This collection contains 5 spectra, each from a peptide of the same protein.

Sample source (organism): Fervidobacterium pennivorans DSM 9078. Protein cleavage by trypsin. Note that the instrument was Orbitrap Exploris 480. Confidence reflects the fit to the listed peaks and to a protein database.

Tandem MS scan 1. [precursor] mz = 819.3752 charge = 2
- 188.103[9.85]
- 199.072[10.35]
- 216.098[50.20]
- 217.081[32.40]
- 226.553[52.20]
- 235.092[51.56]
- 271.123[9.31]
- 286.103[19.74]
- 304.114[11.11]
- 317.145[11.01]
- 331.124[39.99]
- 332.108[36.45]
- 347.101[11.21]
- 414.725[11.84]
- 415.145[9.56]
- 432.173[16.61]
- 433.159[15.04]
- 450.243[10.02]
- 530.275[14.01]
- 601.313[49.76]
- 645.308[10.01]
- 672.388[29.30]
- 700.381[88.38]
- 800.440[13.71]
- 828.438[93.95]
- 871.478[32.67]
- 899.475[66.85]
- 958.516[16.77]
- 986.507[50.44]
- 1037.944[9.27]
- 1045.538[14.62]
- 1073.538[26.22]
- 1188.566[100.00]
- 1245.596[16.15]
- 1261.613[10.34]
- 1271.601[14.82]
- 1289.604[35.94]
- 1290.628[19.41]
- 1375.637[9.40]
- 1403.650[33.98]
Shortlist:
1. MRELAVQASSDTNTD, probability 0.99
Labelled peaks:
- 188.103[9.85] = TN-CO internal
- 199.072[10.35] = n/a
- 216.098[50.20] = TN internal
- 217.081[32.40] = y2-H2O
- 226.553[52.20] = n/a
- 235.092[51.56] = y2
- 271.123[9.31] = b2-NH3
- 286.103[19.74] = SDT-H2O internal
- 304.114[11.11] = SDT internal
- 317.145[11.01] = TNT internal
- 331.124[39.99] = y3-H2O
- 332.108[36.45] = y3-NH3
- 347.101[11.21] = n/a
- 414.725[11.84] = b7++
- 415.145[9.56] = n/a
- 432.173[16.61] = y4-H2O
- 433.159[15.04] = y4-NH3
- 450.243[10.02] = b8++
- 530.275[14.01] = b4
- 601.313[49.76] = b5
- 645.308[10.01] = b12++
- 672.388[29.30] = a6
- 700.381[88.38] = b6
- 800.440[13.71] = a7
- 828.438[93.95] = b7
- 871.478[32.67] = a8
- 899.475[66.85] = b8
- 958.516[16.77] = a9
- 986.507[50.44] = b9
- 1037.944[9.27] = n/a
- 1045.538[14.62] = a10
- 1073.538[26.22] = b10
- 1188.566[100.00] = b11
- 1245.596[16.15] = n/a
- 1261.613[10.34] = a12
- 1271.601[14.82] = b12-H2O
- 1289.604[35.94] = b12
- 1290.628[19.41] = n/a
- 1375.637[9.40] = n/a
- 1403.650[33.98] = b13

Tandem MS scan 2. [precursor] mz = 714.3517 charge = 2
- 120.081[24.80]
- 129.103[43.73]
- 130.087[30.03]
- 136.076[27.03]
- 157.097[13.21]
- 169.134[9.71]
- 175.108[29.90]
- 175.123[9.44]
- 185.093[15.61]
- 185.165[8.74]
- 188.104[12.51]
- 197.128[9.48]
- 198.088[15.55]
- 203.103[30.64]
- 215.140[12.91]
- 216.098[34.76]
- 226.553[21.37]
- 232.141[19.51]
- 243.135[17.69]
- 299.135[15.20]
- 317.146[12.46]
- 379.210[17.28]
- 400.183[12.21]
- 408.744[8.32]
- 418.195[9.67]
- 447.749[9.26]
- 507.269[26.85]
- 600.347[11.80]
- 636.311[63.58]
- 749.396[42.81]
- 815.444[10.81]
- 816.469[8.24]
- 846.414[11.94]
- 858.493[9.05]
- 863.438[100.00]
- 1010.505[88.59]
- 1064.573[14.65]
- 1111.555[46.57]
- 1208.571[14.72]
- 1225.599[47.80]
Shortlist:
1. TTNTFNIEQFGR, probability 0.99
Labelled peaks:
- 120.081[24.80] = imm(F)
- 129.103[43.73] = n/a
- 130.087[30.03] = n/a
- 136.076[27.03] = n/a
- 157.097[13.21] = n/a
- 169.134[9.71] = n/a
- 175.108[29.90] = a2
- 175.123[9.44] = n/a
- 185.093[15.61] = b2-H2O
- 185.165[8.74] = n/a
- 188.104[12.51] = TN-CO internal
- 197.128[9.48] = n/a
- 198.088[15.55] = TN-H2O internal
- 203.103[30.64] = b2
- 215.140[12.91] = IE-CO internal
- 216.098[34.76] = TN internal
- 226.553[21.37] = n/a
- 232.141[19.51] = y2
- 243.135[17.69] = IE internal
- 299.135[15.20] = b3-H2O
- 317.146[12.46] = b3
- 379.210[17.28] = y3
- 400.183[12.21] = b4-H2O
- 408.744[8.32] = n/a
- 418.195[9.67] = b4
- 447.749[9.26] = n/a
- 507.269[26.85] = y4
- 600.347[11.80] = n/a
- 636.311[63.58] = y5
- 749.396[42.81] = y6
- 815.444[10.81] = n/a
- 816.469[8.24] = n/a
- 846.414[11.94] = y7-NH3
- 858.493[9.05] = n/a
- 863.438[100.00] = y7
- 1010.505[88.59] = y8
- 1064.573[14.65] = n/a
- 1111.555[46.57] = y9
- 1208.571[14.72] = y10-NH3
- 1225.599[47.80] = y10

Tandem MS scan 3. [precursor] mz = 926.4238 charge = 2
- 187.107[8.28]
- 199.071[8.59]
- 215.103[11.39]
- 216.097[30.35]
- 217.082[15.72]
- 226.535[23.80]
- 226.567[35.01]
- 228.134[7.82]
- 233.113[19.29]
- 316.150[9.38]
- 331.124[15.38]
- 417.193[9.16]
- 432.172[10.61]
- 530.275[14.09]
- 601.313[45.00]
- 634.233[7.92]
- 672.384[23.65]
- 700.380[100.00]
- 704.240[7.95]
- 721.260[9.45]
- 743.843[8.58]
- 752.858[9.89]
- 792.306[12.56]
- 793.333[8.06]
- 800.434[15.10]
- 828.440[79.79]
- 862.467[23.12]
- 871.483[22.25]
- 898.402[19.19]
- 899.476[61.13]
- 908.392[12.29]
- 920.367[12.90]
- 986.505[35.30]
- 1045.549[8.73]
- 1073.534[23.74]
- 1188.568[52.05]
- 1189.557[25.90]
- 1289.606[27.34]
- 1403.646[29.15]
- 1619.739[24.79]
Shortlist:
1. MRELAVQASSDTNTDVD, probability 0.99
Labelled peaks:
- 187.107[8.28] = n/a
- 199.071[8.59] = DT-H2O internal
- 215.103[11.39] = y2-H2O
- 216.097[30.35] = TN internal
- 217.082[15.72] = DT internal
- 226.535[23.80] = n/a
- 226.567[35.01] = n/a
- 228.134[7.82] = VQ internal
- 233.113[19.29] = y2
- 316.150[9.38] = TDV internal
- 331.124[15.38] = DTN internal
- 417.193[9.16] = b3
- 432.172[10.61] = DTNT internal
- 530.275[14.09] = b4
- 601.313[45.00] = b5
- 634.233[7.92] = n/a
- 672.384[23.65] = a6
- 700.380[100.00] = b6
- 704.240[7.95] = n/a
- 721.260[9.45] = n/a
- 743.843[8.58] = b14-H2O++
- 752.858[9.89] = b14++
- 792.306[12.56] = n/a
- 793.333[8.06] = n/a
- 800.434[15.10] = n/a
- 828.440[79.79] = b7
- 862.467[23.12] = n/a
- 871.483[22.25] = a8
- 898.402[19.19] = n/a
- 899.476[61.13] = b8
- 908.392[12.29] = n/a
- 920.367[12.90] = n/a
- 986.505[35.30] = b9
- 1045.549[8.73] = a10
- 1073.534[23.74] = b10
- 1188.568[52.05] = b11
- 1189.557[25.90] = n/a
- 1289.606[27.34] = b12
- 1403.646[29.15] = b13
- 1619.739[24.79] = b15

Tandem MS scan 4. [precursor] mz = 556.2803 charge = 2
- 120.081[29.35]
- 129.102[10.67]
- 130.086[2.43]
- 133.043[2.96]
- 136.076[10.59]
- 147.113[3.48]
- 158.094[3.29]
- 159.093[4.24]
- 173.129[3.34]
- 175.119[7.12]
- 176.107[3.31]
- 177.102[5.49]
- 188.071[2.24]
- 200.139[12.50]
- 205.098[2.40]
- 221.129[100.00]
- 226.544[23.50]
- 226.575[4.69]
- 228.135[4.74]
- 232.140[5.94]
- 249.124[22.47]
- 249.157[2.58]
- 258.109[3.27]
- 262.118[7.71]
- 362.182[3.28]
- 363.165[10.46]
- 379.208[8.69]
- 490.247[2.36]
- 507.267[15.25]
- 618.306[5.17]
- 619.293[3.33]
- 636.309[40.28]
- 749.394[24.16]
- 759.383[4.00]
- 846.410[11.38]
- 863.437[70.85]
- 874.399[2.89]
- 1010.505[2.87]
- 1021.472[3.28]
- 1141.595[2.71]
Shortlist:
1. TFNIEQFGR, probability 0.99
Labelled peaks:
- 120.081[29.35] = imm(F)
- 129.102[10.67] = n/a
- 130.086[2.43] = n/a
- 133.043[2.96] = n/a
- 136.076[10.59] = n/a
- 147.113[3.48] = n/a
- 158.094[3.29] = y1-NH3
- 159.093[4.24] = n/a
- 173.129[3.34] = n/a
- 175.119[7.12] = y1
- 176.107[3.31] = n/a
- 177.102[5.49] = FG-CO internal
- 188.071[2.24] = n/a
- 200.139[12.50] = NI-CO internal
- 205.098[2.40] = FG internal
- 221.129[100.00] = a2
- 226.544[23.50] = n/a
- 226.575[4.69] = n/a
- 228.135[4.74] = NI internal
- 232.140[5.94] = y2
- 249.124[22.47] = b2
- 249.157[2.58] = n/a
- 258.109[3.27] = EQ internal
- 262.118[7.71] = FN internal
- 362.182[3.28] = y3-NH3
- 363.165[10.46] = b3
- 379.208[8.69] = y3
- 490.247[2.36] = n/a
- 507.267[15.25] = y4
- 618.306[5.17] = n/a
- 619.293[3.33] = n/a
- 636.309[40.28] = y5
- 749.394[24.16] = y6
- 759.383[4.00] = n/a
- 846.410[11.38] = y7-NH3
- 863.437[70.85] = y7
- 874.399[2.89] = n/a
- 1010.505[2.87] = y8
- 1021.472[3.28] = n/a
- 1141.595[2.71] = n/a

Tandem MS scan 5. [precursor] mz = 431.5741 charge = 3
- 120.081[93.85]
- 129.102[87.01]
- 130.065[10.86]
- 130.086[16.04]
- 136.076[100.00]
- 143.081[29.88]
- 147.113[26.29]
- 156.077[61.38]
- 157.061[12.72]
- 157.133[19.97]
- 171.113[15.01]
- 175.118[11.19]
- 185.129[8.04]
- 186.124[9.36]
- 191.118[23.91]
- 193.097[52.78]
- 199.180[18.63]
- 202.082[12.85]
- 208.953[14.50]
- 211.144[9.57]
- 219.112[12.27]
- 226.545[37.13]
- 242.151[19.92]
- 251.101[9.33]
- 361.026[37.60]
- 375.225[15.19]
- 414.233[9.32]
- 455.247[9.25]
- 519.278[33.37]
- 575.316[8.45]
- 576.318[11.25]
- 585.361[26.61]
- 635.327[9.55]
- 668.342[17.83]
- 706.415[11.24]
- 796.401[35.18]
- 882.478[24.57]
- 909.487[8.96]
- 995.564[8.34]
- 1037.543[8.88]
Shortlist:
1. AALGAIQNRLEH, probability 0.99
Labelled peaks:
- 120.081[93.85] = n/a
- 129.102[87.01] = n/a
- 130.065[10.86] = n/a
- 130.086[16.04] = n/a
- 136.076[100.00] = n/a
- 143.081[29.88] = b2
- 147.113[26.29] = n/a
- 156.077[61.38] = y1
- 157.061[12.72] = n/a
- 157.133[19.97] = n/a
- 171.113[15.01] = n/a
- 175.118[11.19] = n/a
- 185.129[8.04] = n/a
- 186.124[9.36] = n/a
- 191.118[23.91] = n/a
- 193.097[52.78] = n/a
- 199.180[18.63] = n/a
- 202.082[12.85] = n/a
- 208.953[14.50] = n/a
- 211.144[9.57] = n/a
- 219.112[12.27] = n/a
- 226.545[37.13] = n/a
- 242.151[19.92] = ALG internal
- 251.101[9.33] = n/a
- 361.026[37.60] = n/a
- 375.225[15.19] = n/a
- 414.233[9.32] = n/a
- 455.247[9.25] = y7++
- 519.278[33.37] = y9++
- 575.316[8.45] = n/a
- 576.318[11.25] = n/a
- 585.361[26.61] = n/a
- 635.327[9.55] = n/a
- 668.342[17.83] = y5
- 706.415[11.24] = n/a
- 796.401[35.18] = y6
- 882.478[24.57] = n/a
- 909.487[8.96] = y7
- 995.564[8.34] = n/a
- 1037.543[8.88] = y9

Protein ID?
Flagellin (Ferpe_1849, H9UEF6).

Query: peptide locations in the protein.
MRELAVQASSDTNTD (90-104), MRELAVQASSDTNTDVD (90-106), TTNTFNIEQFGR (223-234), TFNIEQFGR (226-234), AALGAIQNRLEH (317-328).

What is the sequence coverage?
The sequence coverage is 41 of 388 residues, equal to 11%.